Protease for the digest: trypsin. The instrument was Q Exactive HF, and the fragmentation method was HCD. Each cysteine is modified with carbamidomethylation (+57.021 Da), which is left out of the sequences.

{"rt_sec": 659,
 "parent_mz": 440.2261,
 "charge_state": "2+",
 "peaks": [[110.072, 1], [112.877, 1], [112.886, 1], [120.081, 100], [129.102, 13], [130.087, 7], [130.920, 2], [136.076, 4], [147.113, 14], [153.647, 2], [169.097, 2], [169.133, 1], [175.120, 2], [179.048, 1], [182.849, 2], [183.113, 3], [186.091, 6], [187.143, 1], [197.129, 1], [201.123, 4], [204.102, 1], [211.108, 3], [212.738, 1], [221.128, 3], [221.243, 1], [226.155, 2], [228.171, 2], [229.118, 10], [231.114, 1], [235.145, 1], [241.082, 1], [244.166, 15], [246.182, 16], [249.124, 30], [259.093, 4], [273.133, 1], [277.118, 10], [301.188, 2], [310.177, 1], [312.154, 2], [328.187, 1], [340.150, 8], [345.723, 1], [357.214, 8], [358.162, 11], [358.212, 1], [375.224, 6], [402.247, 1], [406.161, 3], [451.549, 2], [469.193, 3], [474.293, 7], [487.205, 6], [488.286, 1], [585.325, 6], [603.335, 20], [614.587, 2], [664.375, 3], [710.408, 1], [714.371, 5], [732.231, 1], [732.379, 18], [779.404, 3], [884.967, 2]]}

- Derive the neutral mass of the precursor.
  Using (m/z − 1.00728) × 2, the mass is 878.438 Da.

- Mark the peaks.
  y1 +K 147.113; y2 +V 246.182; y3 +E 375.224; y4 +V 474.293; y5 +E 603.335; y6 +E 732.379; b2 +FE 277.118; b3 +E 406.161; y1-H2O 129.102; y1-NH3 130.087; y2-H2O 228.171; y3-H2O 357.214; y5-H2O 585.325; y6-H2O 714.371; a2 249.124; EV-CO internal 201.123; EV-H2O internal 211.108; EV internal 229.118; EE-H2O internal 241.082; EE internal 259.093; VEV-H2O internal 310.177; VEV internal 328.187; EEV-H2O internal 340.150; EEV internal 358.162; EEVE internal 487.205; imm. F 120.081

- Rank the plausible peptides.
  FEEVEVK 99%